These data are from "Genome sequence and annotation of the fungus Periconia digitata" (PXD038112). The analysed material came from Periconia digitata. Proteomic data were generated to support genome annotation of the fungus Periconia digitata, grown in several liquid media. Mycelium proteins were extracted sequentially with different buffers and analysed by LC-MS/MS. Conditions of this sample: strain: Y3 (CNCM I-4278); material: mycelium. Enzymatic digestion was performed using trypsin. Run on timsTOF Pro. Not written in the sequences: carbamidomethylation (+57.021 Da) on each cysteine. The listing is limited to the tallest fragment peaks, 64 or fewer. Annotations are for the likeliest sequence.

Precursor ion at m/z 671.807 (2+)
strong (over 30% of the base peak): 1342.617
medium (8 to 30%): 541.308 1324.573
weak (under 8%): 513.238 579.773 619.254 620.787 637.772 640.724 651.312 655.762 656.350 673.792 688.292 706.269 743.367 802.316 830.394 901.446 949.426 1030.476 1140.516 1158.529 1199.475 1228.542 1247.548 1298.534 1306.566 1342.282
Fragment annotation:
513.238  b5
541.308  y5
579.773  y11(2+)
743.367  y7
802.316  b8
830.394  y8
901.446  y9
1030.476  y10
1140.516  y11-H2O
1158.529  y11
1228.542  y12-NH3
1342.617  precursor
Best hit: PSQEASSDPAPTR
ID confidence: 99%
Calculated mass: 1341.6161 Da; Explained intensity: 69%; Backbone bonds with an ion: 6 of 12; Species: Periconia digitata; Observed mass: 1341.599 Da; Stretches of unproven order: P1-S2, S7-D8, P9-R13